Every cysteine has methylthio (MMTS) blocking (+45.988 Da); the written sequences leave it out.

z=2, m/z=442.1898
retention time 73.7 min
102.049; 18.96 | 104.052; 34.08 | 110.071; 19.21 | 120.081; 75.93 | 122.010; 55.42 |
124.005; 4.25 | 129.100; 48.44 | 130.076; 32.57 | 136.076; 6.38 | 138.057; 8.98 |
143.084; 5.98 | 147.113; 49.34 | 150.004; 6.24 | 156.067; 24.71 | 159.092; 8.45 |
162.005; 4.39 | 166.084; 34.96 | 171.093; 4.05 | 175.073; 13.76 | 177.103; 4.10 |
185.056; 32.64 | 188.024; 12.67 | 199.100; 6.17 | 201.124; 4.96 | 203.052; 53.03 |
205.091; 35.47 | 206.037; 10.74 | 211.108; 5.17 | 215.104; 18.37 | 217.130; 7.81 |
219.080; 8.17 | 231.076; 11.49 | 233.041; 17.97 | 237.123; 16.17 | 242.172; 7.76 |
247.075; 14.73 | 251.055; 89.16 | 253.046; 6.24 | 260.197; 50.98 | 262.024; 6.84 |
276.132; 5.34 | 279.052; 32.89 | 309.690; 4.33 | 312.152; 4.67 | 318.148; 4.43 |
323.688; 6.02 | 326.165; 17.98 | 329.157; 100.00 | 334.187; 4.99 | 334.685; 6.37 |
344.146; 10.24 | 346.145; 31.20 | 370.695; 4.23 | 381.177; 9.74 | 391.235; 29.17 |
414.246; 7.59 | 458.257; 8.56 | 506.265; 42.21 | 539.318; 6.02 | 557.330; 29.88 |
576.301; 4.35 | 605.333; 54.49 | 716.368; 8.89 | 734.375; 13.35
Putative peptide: CEVDMLK 99%
Elemental formula: C35H62N8O12S3 | Intensity explained: 29% | Backbone bonds with an ion: 6 of 6 | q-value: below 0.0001
Peak identities:
147.113,y(1)
260.197,y(2)
391.235,y(3)
506.265,y(4)
605.333,y(5)
734.375,y(6)
716.368,y(6)-H2O
122.010,a(1)
344.146,EVD internal
346.145,VDM internal
104.052,Imm-M

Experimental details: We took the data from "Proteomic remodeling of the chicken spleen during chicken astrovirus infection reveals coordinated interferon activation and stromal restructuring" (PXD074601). Species: Gallus gallus. Sample conditions: strain: specific-pathogen-free White Leghorn; material: spleen; time: 4 days post-infection. The peptides result from digestion with trypsin. Analysis was carried out on Q Exactive.